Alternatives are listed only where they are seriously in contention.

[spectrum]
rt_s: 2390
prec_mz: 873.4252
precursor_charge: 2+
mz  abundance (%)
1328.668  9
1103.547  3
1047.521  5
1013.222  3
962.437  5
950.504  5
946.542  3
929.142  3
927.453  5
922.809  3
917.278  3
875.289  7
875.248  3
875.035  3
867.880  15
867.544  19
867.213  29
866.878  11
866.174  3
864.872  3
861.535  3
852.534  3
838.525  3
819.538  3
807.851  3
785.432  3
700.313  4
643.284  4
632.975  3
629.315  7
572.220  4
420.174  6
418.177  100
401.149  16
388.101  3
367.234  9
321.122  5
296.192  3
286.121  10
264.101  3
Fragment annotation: 264.101 -> y2, 321.122 -> y3, 418.177 -> y4, 643.284 -> y7, 700.313 -> y8, 367.234 -> b4, 785.432 -> b8, 1103.547 -> b11, 1328.668 -> b14, 401.149 -> y4-NH3, 286.121 -> internal-PGM
Top candidate: APVVPSSFNFGGPAPGMN (0.90)
Mods: none
Calculated monoisotopic mass: 1744.8243 Da
Precursor error: +6.6 ppm
Matched intensity: 49%
Cleavages seen: 7 of 17
Source protein: Importin-7 (Ipo7, Q9EPL8)
Protein positions: 1021-1038
Observed mass: 1744.836 Da
Order taken from the database: A1-V4, P5-F8, N9-F10, G12-A14, M17-N18

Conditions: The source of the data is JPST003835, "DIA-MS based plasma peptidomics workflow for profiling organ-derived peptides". Sample from Mus musculus. The sample: material: cerebellum; extract: endogenous peptide extract. No enzymatic digestion preceded the measurement of these peptides. The instrument was timsTOF HT.